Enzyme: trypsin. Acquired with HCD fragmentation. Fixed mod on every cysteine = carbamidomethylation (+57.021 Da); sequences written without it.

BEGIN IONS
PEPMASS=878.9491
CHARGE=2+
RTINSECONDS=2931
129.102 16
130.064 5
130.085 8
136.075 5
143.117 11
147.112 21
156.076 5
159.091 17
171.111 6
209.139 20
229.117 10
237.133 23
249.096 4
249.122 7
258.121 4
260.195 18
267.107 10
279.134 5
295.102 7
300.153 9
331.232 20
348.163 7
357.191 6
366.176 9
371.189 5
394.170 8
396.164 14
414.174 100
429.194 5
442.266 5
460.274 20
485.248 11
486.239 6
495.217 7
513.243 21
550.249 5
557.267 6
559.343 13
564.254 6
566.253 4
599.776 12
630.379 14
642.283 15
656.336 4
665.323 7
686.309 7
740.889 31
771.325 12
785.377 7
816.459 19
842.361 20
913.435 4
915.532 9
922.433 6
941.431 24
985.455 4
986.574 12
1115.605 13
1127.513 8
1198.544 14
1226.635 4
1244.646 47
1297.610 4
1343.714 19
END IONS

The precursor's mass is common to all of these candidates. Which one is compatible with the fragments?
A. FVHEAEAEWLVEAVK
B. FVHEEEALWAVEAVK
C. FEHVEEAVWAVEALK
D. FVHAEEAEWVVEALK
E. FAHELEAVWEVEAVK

Candidate C.

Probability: 99%
Fragment annotation:
- 129.102: y1-H2O
- 130.085: y1-NH3
- 143.117: AV-CO internal
- 147.112: y1
- 159.091: immonium W
- 171.111: AV internal
- 209.139: HV-CO internal
- 229.117: VE internal
- 237.133: HV internal
- 249.096: EH-H2O internal
- 249.122: a2
- 258.121: WA internal
- 260.195: y2
- 267.107: EH internal
- 300.153: EAV internal
- 331.232: y3
- 348.163: EHV-H2O internal
- 357.191: AVW internal
- 366.176: EHV internal
- 371.189: AVEA internal
- 396.164: b3-H2O
- 414.174: b3
- 429.194: VEEA internal
- 442.266: y4-H2O
- 460.274: y4
- 485.248: a4
- 495.217: EHVE internal
- 513.243: b4
- 559.343: y5
- 564.254: b9^2+
- 599.776: b10^2+
- 630.379: y6
- 642.283: b5
- 740.889: y13^2+
- 771.325: b6
- 816.459: y7
- 842.361: b7
- 913.435: a8
- 915.532: y8
- 941.431: b8
- 1115.605: y10
- 1127.513: b9
- 1198.544: b10
- 1226.635: y11-H2O
- 1244.646: y11
- 1297.610: b11
- 1343.714: y12